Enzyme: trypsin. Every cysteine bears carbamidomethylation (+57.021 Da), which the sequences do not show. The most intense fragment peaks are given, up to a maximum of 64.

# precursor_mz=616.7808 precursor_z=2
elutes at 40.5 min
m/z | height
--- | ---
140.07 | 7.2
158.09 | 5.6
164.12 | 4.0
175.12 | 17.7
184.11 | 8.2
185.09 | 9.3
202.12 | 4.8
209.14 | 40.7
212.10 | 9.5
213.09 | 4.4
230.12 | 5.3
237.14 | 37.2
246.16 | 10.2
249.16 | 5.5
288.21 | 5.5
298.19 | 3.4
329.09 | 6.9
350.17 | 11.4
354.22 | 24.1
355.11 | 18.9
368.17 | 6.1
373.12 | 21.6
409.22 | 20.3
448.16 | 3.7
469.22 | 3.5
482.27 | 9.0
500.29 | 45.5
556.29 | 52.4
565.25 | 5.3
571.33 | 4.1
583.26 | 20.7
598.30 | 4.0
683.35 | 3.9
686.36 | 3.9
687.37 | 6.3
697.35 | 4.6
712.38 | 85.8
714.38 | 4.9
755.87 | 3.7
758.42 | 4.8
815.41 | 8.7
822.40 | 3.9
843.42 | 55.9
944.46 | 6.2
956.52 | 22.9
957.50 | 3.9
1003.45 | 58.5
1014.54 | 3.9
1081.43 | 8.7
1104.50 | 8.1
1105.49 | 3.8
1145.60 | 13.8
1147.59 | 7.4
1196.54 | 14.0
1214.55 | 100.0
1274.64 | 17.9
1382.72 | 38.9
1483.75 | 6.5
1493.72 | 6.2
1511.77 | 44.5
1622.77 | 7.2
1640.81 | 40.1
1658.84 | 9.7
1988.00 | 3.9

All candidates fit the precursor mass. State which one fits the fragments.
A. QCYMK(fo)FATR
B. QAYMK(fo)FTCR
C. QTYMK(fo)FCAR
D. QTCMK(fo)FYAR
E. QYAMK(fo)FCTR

The answer is D.

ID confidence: 0.90
Fragment ions: {"y1": 175.12, "y2": 246.16, "y3": 409.22, "y4": 556.29, "y5": 712.38, "y6": 843.42, "y7": 1003.45, "y8": 1104.50, "b2": 230.12, "y1-NH3": 158.09, "b2-H2O": 212.10, "b2-NH3": 213.09, "b3-NH3": 373.12, "a2": 202.12}